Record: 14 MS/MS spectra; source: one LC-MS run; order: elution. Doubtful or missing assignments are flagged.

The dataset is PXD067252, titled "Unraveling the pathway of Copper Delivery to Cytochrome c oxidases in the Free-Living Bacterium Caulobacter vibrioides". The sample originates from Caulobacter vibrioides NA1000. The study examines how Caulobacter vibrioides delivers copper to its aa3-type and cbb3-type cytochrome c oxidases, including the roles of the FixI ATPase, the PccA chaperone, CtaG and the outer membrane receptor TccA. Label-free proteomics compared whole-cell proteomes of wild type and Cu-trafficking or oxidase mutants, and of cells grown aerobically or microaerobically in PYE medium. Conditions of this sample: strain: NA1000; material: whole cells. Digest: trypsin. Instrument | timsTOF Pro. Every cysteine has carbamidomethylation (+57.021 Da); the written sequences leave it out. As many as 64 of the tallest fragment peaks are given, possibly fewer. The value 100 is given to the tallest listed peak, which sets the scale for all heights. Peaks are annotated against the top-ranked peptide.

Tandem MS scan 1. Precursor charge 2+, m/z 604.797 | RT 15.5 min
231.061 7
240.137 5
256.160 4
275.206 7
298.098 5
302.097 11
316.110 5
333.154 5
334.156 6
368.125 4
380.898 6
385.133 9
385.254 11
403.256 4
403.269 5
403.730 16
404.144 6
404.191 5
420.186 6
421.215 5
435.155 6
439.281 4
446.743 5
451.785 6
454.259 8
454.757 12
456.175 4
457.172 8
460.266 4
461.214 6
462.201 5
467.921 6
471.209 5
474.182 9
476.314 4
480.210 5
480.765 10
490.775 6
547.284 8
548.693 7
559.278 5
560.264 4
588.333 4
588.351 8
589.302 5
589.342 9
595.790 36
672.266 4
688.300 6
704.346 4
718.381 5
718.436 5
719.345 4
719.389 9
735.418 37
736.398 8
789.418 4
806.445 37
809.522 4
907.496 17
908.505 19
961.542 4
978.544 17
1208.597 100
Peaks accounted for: 231.061 b2 | 275.206 y2 | 302.097 b3 | 333.154 internal-AFN | 385.133 b4-H2O | 385.254 y3-H2O | 403.269 y3 | 403.730 y7(2+) | 404.191 internal-AFNA | 454.259 y8(2+) | 456.175 b5-H2O | 461.214 internal-FNAQ | 474.182 b5 | 480.765 y9-H2O(2+) | 547.284 y10(2+) | 588.351 y5 | 595.790 parent-H2O(2+) | 718.381 y6-NH3 | 735.418 y6 | 789.418 y7-NH3 | 806.445 y7 | 907.496 y8 | 908.505 y8 isotope | 978.544 y9 | 1208.597 parent
Peptide: DDATAFNAQKK - confident

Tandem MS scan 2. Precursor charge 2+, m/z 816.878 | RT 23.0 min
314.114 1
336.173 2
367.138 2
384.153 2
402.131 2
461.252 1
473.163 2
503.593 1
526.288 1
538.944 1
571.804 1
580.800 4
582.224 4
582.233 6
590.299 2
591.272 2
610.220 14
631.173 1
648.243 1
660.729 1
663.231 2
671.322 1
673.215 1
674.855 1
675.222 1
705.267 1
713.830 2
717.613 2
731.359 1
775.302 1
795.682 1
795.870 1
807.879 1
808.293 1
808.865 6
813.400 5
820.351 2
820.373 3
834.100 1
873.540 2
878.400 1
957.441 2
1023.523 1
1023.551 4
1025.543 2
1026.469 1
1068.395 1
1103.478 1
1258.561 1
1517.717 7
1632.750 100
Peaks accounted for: 402.131 b4 | 473.163 b5 | 571.804 y10-H2O(2+) | 580.800 y10(2+) | 582.224 a6 | 610.220 b6 | 807.879 parent-H2O(2+) | 813.400 y7 | 820.351 b8 | 1023.551 y9 | 1103.478 b11 | 1517.717 y14 | 1632.750 parent
Peptide: DGDNAHPIGPEFAHR - probable

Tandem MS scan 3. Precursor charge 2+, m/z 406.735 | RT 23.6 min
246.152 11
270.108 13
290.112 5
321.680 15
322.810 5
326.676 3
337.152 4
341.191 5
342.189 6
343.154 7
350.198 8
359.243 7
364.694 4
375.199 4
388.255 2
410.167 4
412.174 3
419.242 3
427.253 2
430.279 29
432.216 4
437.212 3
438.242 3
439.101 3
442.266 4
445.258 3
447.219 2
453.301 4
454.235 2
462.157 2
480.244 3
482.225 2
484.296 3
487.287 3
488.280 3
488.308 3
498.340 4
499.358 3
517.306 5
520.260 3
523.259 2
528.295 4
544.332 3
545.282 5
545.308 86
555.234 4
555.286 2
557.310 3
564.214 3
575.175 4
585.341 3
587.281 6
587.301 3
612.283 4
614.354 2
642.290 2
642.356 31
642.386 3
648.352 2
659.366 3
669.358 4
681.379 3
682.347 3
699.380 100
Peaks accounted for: 246.152 y2 | 270.108 internal-GPD | 321.680 y6(2+) | 341.191 y7-H2O(2+) | 350.198 y7(2+) | 359.243 y3 | 430.279 y4 | 454.235 b5 | 545.308 y5 | 642.356 y6 | 681.379 y7-H2O | 682.347 y7-NH3 | 699.380 y7
Peptide: IGPDAIAR - confident

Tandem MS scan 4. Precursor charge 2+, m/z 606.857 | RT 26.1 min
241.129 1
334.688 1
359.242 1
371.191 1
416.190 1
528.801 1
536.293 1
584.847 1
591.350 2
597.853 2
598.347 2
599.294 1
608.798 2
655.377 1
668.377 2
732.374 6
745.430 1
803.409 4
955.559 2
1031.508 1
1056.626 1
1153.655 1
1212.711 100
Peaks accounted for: 241.129 b2-NH3 | 359.242 y3 | 528.801 y10(2+) | 597.853 parent-H2O(2+) | 598.347 parent-NH3(2+) | 745.430 y7 | 955.559 y9 | 1212.711 parent
Peptide: RTPLVSAEIAR - probable

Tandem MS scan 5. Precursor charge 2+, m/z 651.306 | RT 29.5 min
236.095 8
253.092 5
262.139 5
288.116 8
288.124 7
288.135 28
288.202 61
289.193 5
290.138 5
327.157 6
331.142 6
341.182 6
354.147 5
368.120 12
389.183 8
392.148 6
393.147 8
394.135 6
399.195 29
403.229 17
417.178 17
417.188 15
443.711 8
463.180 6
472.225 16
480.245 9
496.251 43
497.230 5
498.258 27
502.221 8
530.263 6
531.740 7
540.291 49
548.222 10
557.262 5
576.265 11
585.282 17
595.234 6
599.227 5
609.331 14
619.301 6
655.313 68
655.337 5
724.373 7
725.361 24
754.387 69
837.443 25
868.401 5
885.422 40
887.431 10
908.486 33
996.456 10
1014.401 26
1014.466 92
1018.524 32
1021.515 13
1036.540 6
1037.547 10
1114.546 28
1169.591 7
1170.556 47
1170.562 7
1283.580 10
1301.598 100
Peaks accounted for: 253.092 internal-DH | 288.135 b3 | 288.202 y2 | 368.120 internal-DHD | 389.183 a4 | 403.229 y3 | 417.178 b4 | 540.291 y4 | 548.222 b5 | 557.262 y9(2+) | 655.313 y5 | 754.387 y6 | 868.401 y7-NH3 | 885.422 y7 | 996.456 y8-H2O | 1014.401 b9 | 1014.466 y8 | 1170.556 y10 | 1301.598 parent
Peptide: MGVEMVDHDLR - confident
Probable co-eluting peptide: MMQALDIPHDK (2+), giving 262.139 y2 | 399.195 y3 | 496.251 y4 | 609.331 y5 | 837.443 y7 | 908.486 y8 | 1036.540 y9

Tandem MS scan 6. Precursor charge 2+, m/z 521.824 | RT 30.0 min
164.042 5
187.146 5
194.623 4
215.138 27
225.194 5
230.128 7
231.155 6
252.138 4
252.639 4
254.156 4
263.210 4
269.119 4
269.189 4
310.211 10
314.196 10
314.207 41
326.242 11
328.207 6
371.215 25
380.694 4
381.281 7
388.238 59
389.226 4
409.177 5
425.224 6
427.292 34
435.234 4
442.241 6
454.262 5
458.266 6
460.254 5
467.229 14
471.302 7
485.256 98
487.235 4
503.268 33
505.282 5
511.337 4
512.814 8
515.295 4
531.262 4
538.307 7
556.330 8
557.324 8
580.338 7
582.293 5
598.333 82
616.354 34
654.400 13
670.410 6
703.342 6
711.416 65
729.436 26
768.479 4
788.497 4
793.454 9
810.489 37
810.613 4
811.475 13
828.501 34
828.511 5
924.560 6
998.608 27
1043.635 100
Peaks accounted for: 314.207 b3 | 442.241 y3-H2O | 460.254 y3 | 512.814 parent-H2O(2+) | 616.354 y4 | 729.436 y5
Peptide: ILSLRERR - probable

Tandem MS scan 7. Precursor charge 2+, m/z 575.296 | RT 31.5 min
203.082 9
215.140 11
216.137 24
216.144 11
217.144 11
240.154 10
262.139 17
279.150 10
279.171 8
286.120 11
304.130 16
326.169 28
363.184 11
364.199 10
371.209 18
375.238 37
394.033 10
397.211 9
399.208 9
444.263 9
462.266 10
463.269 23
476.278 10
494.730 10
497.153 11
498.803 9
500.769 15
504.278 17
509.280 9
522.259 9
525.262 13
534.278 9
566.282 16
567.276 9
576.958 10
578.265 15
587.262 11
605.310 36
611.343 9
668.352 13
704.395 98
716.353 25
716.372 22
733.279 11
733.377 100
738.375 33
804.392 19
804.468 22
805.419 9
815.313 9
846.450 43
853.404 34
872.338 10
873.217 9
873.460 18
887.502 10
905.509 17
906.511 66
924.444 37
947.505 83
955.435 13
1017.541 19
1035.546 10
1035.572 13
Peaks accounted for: 203.082 b2 | 262.139 y2 | 286.120 b3-H2O | 304.130 b3 | 363.184 y3 | 399.208 b4-H2O | 476.278 y4 | 500.769 y9-H2O(2+) | 566.282 parent-H2O(2+) | 605.310 y5 | 716.353 y6-NH3 | 733.377 y6 | 846.450 y7 | 947.505 y8
Peptide: MATIQELTDK - confident

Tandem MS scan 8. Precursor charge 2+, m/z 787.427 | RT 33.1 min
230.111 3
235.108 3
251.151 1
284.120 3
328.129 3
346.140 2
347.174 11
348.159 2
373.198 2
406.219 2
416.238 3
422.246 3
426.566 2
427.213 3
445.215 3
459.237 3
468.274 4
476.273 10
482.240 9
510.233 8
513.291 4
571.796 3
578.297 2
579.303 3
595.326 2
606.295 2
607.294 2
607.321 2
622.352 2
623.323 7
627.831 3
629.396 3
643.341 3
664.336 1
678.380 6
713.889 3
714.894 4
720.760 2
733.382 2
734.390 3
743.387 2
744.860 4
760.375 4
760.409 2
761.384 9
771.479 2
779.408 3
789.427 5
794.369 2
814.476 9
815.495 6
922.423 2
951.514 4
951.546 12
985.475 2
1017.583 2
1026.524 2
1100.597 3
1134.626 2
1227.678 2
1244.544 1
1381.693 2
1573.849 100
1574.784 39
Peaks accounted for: 347.174 b3 | 476.273 y4 | 482.240 a4 | 510.233 b4 | 595.326 a5 | 606.295 b5-NH3 | 623.323 b5 | 678.380 y11(2+) | 713.889 y12(2+) | 760.375 b6 | 814.476 y7 | 951.546 y8 | 985.475 b8 | 1227.678 y10 | 1573.849 parent
Peptide: FAQYLHPQLTTVR - confident

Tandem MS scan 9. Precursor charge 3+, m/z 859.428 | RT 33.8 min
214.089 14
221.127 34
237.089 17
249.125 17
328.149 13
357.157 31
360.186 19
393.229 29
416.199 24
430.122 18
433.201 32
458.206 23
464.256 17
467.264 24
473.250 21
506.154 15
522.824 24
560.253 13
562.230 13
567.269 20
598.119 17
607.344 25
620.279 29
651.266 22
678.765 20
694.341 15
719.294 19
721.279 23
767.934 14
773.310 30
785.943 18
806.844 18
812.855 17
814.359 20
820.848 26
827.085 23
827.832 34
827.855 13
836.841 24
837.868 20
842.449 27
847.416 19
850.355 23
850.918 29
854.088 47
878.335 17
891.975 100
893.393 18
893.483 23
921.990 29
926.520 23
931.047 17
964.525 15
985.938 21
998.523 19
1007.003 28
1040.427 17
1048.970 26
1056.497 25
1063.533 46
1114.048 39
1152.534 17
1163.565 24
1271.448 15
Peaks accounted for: 221.127 a2 | 249.125 b2 | 522.824 y10(2+) | 719.294 b7-H2O | 891.975 y17(2+) | 1063.533 y21(2+) | 1114.048 y22(2+)
Peptide: TFTTNGDGTDHAWGAHHLILGGAVK - possible

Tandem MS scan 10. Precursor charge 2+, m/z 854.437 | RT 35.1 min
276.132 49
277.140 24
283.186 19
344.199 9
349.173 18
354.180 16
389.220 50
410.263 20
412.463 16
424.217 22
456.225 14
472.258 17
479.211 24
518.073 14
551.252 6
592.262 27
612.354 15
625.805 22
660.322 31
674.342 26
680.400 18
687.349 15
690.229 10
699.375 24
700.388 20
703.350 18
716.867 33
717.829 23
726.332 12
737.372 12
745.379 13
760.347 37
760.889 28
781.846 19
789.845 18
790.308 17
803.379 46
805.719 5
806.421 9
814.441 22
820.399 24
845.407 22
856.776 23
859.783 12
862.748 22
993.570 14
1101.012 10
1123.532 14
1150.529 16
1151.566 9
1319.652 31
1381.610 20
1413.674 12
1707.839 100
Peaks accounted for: 276.132 b3 | 389.220 b4 | 612.354 y6 | 660.322 y12(2+) | 699.375 y7 | 716.867 y13(2+) | 1151.566 y10 | 1319.652 y12
Peptide: FGALPAEWHSGVSPPR - probable

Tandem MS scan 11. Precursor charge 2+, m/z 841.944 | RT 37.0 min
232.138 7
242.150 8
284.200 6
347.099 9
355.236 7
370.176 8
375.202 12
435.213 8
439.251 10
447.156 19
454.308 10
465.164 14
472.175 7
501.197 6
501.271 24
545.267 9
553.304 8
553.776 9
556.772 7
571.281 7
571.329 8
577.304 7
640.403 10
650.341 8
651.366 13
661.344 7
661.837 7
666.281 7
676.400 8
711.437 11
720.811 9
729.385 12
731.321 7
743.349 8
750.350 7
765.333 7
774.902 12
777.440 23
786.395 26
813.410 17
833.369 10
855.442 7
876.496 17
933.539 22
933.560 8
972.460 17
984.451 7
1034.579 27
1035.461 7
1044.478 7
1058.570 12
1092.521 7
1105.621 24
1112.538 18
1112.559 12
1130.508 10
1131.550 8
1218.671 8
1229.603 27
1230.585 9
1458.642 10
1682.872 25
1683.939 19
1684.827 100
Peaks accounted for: 447.156 b4-H2O | 465.164 b4 | 553.304 y11(2+) | 676.400 y6 | 777.440 y7 | 933.539 y9 | 1034.579 y10 | 1105.621 y11
Peptide: TM[+15.9949]SEIATGVTSSLLTR - probable
Probable co-eluting peptide: IIGCEPAMYPSFTAK (2+), giving 813.410 y7 | 1035.461 b9 | 1112.538 y10 | 1458.642 y13

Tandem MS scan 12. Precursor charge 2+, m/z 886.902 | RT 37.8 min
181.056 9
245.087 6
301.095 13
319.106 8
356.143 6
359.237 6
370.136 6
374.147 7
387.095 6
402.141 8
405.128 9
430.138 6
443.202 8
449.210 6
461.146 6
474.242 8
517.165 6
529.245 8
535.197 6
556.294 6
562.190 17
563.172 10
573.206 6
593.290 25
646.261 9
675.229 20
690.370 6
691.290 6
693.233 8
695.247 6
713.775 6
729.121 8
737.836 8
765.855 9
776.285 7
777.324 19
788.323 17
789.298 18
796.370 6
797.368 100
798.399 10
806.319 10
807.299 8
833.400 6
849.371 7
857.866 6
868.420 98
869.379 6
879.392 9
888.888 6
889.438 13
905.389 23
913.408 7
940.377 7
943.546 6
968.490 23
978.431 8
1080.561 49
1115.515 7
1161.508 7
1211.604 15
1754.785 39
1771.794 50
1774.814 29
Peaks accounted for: 301.095 internal-CGT-H2O | 319.106 internal-CGT | 387.095 b3-NH3 | 461.146 b4 | 562.190 b5 | 593.290 y5 | 675.229 b6-H2O | 693.233 b6 | 789.298 b7-NH3 | 797.368 y7 | 806.319 b7 | 868.420 y8 | 905.389 b8 | 1080.561 y10 | 1211.604 y11
Peptide: DQCGTMLVAGFETTSR - probable

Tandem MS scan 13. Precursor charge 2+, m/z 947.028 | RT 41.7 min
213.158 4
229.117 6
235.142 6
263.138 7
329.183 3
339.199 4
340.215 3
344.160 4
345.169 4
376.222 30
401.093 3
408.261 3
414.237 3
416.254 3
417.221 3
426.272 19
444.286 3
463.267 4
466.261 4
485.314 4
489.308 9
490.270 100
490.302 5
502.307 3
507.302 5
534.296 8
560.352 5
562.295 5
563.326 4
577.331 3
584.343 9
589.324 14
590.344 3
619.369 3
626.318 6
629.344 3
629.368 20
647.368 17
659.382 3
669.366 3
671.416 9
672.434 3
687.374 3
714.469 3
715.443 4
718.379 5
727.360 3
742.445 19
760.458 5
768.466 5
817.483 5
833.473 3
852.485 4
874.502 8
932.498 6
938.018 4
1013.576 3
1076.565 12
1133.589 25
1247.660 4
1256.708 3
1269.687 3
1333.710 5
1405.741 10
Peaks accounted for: 213.158 b2 | 229.117 internal-EV | 235.142 internal-VY-CO | 263.138 internal-VY | 329.183 internal-ASLG | 344.160 internal-PVM[+15.9949] | 376.222 b3 | 426.272 y4-CH4SO | 489.308 b4 | 490.270 y4 | 560.352 b5 | 629.368 b6-H2O | 647.368 b6 | 718.379 y6 | 742.445 b7-H2O | 760.458 b7 | 817.483 b8 | 874.502 b9 | 932.498 y8 | 938.018 parent-H2O(2+) | 1076.565 y10 | 1133.589 y11 | 1333.710 y13
Peptide: IVYIASLGGSTLEVPVM[+15.9949]K - confident

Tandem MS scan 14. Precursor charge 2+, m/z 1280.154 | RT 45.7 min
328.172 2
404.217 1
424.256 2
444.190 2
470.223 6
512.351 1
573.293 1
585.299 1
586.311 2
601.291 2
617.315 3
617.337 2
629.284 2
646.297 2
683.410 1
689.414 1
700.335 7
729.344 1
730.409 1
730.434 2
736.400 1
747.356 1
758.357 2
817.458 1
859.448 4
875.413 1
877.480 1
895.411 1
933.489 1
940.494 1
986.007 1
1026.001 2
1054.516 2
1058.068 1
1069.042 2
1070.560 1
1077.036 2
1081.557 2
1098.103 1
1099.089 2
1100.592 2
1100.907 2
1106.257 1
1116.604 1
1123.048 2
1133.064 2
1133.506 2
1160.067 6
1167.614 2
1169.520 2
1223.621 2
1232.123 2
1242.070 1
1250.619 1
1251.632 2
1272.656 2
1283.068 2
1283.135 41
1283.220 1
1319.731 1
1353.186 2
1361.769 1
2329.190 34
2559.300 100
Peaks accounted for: 328.172 b3 | 700.335 b7 | 730.434 y6 | 817.458 y7 | 1116.604 y10 | 2329.190 y22 | 2559.300 parent
Peptide: MVPVGTDPNTFVNALADSPTPIFR - probable